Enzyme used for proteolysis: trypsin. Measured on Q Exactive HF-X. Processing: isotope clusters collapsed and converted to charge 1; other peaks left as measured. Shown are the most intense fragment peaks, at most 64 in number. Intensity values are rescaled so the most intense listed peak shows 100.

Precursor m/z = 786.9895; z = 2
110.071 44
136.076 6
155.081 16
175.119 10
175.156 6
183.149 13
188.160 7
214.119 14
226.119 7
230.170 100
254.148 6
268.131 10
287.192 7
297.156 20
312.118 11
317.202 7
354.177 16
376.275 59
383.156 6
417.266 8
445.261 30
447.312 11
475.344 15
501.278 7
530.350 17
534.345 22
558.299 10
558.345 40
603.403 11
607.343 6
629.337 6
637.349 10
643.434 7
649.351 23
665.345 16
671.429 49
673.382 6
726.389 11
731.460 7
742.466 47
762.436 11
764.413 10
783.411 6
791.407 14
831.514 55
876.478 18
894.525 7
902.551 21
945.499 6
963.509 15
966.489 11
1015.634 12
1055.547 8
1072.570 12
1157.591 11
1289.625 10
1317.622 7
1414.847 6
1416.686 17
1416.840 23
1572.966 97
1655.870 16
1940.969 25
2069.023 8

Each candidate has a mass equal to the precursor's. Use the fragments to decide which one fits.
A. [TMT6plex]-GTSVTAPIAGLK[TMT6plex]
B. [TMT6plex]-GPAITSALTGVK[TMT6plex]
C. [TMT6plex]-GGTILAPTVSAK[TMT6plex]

C. Matched b and y ions stand at 2 for A, 3 for B and 11 for C.

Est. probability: 99%
Interpreted peaks:
| m/z | ion |
|---|---|
| 376.275 | y1 |
| 447.312 | y2 |
| 534.345 | y3 |
| 831.514 | y6 |
| 902.551 | y7 |
| 1015.634 | y8 |
| 287.192 | b1 |
| 445.261 | b3 |
| 558.345 | b4 |
| 671.429 | b5 |
| 742.466 | b6 |
| 417.266 | a3 |
| 530.350 | a4 |
| 643.434 | a5 |
| 1572.966 | prec |
| 230.170 | intact tag |